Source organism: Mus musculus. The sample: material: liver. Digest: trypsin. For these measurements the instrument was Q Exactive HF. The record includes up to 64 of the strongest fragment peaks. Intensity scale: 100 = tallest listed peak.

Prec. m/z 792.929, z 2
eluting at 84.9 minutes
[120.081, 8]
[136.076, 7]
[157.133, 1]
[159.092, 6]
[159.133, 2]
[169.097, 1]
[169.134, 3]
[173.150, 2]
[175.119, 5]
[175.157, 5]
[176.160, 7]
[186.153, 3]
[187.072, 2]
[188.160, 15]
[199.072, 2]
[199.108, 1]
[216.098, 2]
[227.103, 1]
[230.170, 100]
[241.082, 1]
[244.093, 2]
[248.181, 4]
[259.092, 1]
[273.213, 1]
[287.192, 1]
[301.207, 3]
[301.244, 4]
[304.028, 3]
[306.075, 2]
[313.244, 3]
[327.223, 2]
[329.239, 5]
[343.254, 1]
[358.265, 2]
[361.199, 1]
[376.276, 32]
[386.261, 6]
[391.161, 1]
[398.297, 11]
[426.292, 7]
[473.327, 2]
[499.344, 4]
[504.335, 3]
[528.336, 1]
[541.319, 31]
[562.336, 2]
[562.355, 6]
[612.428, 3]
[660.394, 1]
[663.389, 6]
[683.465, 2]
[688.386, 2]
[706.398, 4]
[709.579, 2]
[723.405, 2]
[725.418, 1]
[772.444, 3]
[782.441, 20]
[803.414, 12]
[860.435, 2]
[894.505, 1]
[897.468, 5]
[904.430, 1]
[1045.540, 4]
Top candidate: (tmt)-PVDFN(deam)GYWK(tmt), confident, 99%
Molecular formula: C71[13C]8H111N13[15N]2O19
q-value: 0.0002
Protein's organism: Mus musculus
Stretches of unproven order: none
Explained peaks:
120.081: Imm-F
136.076: Imm-Y
159.092: Imm-W
230.170: whole tag
327.223: b1
358.265: y1-H2O
376.276: y1
398.297: a2
426.292: b2
541.319: b3
562.355: y2
660.394: a4
688.386: b4
725.418: y3
782.441: y4
803.414: b5
860.435: b6
897.468: y5